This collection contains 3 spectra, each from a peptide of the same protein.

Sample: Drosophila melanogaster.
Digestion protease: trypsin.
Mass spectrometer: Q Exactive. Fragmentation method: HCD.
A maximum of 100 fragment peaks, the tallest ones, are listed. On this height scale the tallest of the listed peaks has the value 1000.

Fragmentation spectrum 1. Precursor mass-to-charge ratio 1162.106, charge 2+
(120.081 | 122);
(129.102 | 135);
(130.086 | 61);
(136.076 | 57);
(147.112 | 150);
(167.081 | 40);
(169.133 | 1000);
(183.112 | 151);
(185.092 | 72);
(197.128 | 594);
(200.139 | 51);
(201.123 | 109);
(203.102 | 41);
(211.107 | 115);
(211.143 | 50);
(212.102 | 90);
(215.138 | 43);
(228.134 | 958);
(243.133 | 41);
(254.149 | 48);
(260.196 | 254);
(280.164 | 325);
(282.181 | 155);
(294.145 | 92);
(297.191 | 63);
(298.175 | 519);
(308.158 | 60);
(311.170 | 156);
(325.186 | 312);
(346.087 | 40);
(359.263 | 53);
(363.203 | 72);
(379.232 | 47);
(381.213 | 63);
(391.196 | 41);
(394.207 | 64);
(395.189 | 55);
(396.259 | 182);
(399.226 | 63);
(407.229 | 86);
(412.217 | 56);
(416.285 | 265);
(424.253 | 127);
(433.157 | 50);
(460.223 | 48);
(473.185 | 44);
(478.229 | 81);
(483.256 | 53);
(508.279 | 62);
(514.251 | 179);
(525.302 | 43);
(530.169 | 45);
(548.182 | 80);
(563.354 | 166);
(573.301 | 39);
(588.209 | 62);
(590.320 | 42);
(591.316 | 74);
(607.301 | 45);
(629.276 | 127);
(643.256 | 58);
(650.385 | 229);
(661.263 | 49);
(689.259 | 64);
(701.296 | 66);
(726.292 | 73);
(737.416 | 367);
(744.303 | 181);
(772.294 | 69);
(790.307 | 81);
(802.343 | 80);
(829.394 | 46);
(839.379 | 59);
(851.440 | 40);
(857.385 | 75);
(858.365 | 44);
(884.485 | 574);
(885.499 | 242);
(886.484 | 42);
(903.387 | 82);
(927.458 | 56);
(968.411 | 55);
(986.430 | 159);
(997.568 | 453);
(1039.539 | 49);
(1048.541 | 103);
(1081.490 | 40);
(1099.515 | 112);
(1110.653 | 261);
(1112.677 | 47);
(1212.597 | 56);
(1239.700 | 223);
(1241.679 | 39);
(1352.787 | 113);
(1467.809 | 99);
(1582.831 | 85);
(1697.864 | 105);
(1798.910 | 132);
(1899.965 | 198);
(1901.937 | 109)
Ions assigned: 147.112 = y1, 260.196 = y2, 359.263 = y3, 416.285 = y4, 563.354 = y5, 650.385 = y6, 737.416 = y7, 884.485 = y8, 997.568 = y9, 1110.653 = y10, 1239.700 = y11, 1352.787 = y12, 1467.809 = y13, 1582.831 = y14, 1697.864 = y15, 1798.910 = y16, 1899.965 = y17, 1048.541 = y19(2+), 228.134 = b2, 325.186 = b3, 424.253 = b4, 525.302 = b5, 129.102 = y1-H2O, 130.086 = y1-NH3, 1039.539 = y19-H2O(2+), 211.107 = b2-NH3, 308.158 = b3-NH3, 407.229 = b4-NH3, 508.279 = b5-NH3, 839.379 = b8-NH3, 200.139 = a2, 297.191 = a3, 396.259 = a4, 169.133 = internal PV-CO, 183.112 = internal VT-H2O, 185.092 = internal TT-H2O, 197.128 = internal PV, 201.123 = internal VT, 203.102 = internal TT, 212.102 = internal NP, 215.138 = internal LE-CO, 243.133 = internal LE, 280.164 = internal PVT-H2O, 298.175 = internal PVT, 311.170 = internal NPV, 346.087 = internal DDD, 391.196 = internal SFGV, 399.226 = internal PVTT, 412.217 = internal NPVT, 433.157 = internal TTDD, 473.185 = internal DDLE, 514.251 = internal PVTTD, 629.276 = internal PVTTDD, 120.081 = Imm-F
Best match: LNPVTTDDDLEIIFSSFGVLK
Est. probability: 99%
Competing matches: nothing close

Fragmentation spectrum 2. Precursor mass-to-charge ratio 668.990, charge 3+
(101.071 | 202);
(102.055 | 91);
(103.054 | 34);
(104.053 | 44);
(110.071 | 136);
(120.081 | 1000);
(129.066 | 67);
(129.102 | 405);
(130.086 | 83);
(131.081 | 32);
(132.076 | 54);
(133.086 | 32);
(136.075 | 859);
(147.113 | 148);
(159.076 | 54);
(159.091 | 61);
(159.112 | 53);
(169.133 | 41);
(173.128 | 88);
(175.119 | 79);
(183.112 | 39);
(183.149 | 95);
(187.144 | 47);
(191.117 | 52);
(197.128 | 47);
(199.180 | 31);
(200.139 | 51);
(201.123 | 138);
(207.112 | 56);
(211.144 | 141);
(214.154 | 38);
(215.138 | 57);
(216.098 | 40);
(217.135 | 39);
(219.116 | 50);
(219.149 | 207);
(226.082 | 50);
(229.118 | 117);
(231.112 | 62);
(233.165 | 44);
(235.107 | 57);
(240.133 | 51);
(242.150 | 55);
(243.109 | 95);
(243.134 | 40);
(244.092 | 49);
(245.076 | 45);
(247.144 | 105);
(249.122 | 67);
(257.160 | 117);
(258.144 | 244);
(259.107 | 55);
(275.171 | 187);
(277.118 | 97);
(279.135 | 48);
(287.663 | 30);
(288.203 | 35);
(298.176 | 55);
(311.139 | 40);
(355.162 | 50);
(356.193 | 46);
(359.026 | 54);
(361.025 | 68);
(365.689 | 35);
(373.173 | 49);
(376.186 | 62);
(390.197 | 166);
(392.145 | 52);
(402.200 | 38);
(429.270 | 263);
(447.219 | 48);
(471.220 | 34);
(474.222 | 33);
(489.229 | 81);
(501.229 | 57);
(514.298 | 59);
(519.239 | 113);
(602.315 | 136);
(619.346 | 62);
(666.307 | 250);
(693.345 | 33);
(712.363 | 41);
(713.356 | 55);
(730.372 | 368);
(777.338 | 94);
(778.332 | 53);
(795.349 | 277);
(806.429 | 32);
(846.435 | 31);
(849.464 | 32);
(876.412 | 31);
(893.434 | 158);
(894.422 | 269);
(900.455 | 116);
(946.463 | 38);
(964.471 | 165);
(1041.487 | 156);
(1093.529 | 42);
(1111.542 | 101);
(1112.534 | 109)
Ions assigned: 147.113 = y1, 275.171 = y2, 390.197 = y3, 519.239 = y4, 666.307 = y5, 795.349 = y6, 894.422 = y7, 1041.487 = y8, 402.200 = b4, 489.229 = b5, 602.315 = b6, 730.372 = b7, 365.689 = b7(2+), 893.434 = b8, 447.219 = b8(2+), 964.471 = b9, 1111.542 = b10, 129.102 = y1-H2O, 130.086 = y1-NH3, 257.160 = y2-H2O, 258.144 = y2-NH3, 373.173 = y3-NH3, 501.229 = y4-H2O, 777.338 = y6-H2O, 471.220 = b5-H2O, 712.363 = b7-H2O, 876.412 = b8-NH3, 946.463 = b9-H2O, 474.222 = b9-NH3(2+), 1093.529 = b10-H2O, 131.081 = internal TG-CO, 159.076 = internal TG, 173.128 = internal SL-CO, 183.112 = internal SL-H2O, 201.123 = internal SL, 207.112 = internal YA-CO, 214.154 = internal LQ-CO, 216.098 = internal DQ-CO, 219.149 = internal FV-CO, 229.118 = internal VE, 235.107 = internal YA, 242.150 = internal LQ, 244.092 = internal DQ, 245.076 = internal ED, 247.144 = internal FV, 249.122 = internal EF-CO, 259.107 = internal EF-H2O, 277.118 = internal EF, 376.186 = internal FVE, 392.145 = internal FED, 101.071 = Imm-Q, 102.055 = Imm-E, 120.081 = Imm-F, 136.075 = Imm-Y
Best match: KTGDSLQYAFVEFEDQK
Est. probability: 99%
Competing matches: nothing close

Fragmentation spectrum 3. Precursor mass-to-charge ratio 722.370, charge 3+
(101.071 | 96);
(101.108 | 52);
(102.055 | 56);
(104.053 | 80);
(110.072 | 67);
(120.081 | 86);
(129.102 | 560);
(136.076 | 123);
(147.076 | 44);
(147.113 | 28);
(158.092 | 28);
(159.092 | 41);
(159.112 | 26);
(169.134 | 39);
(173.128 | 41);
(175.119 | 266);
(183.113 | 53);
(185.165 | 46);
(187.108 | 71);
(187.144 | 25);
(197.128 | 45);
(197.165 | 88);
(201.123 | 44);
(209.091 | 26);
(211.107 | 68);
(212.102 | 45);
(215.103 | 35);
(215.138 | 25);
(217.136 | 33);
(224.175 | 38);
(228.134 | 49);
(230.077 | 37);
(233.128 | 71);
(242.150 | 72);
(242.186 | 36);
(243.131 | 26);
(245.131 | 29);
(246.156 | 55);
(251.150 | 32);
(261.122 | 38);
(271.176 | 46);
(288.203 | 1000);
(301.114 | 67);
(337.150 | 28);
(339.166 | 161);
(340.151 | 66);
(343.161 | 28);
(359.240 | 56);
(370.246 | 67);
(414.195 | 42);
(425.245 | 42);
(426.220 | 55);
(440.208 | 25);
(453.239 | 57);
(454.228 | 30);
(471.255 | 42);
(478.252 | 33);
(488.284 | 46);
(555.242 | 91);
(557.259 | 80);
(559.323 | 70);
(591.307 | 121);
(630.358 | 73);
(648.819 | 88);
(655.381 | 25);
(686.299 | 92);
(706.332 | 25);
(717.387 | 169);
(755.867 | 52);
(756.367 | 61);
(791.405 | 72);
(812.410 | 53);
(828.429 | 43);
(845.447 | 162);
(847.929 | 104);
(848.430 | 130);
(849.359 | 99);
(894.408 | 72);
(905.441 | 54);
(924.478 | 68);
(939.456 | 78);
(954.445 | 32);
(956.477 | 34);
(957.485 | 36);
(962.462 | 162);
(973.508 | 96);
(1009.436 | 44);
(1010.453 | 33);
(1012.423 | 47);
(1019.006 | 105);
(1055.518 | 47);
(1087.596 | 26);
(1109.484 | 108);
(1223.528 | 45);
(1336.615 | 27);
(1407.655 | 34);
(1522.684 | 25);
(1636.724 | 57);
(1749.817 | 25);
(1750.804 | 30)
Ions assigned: 175.119 = y1, 288.203 = y2, 791.405 = y6, 591.307 = y9(2+), 648.819 = y10(2+), 706.332 = y11(2+), 755.867 = y12(2+), 812.410 = y13(2+), 847.929 = y14(2+), 905.441 = y15(2+), 962.462 = y16(2+), 1019.006 = y17(2+), 242.186 = b2, 471.255 = b4, 655.381 = b6, 939.456 = b16(2+), 158.092 = y1-NH3, 271.176 = y2-NH3, 339.166 = y5-NH3(2+), 224.175 = b2-H2O, 454.228 = b4-NH3, 101.108 = a1, 301.114 = internal NDA, 343.161 = internal LND, 414.195 = internal LNDA, 101.071 = Imm-Q, 120.081 = Imm-F, 136.076 = Imm-Y, 756.367 = y12(2+) iso1, 848.430 = y14(2+) iso1
Best match: KLNDAIVDDSFRPYQDIR
Est. probability: 99%
Competing matches: nothing close

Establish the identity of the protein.
Peptidyl-prolyl cis-trans isomerase (Ppil4, Q9XYZ6).

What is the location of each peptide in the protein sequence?
KLNDAIVDDSFRPYQDIR (138-155), LNPVTTDDDLEIIFSSFGVLK (247-267), KTGDSLQYAFVEFEDQK (276-292).

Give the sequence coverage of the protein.
Of 653 residues, they cover 56 (9%).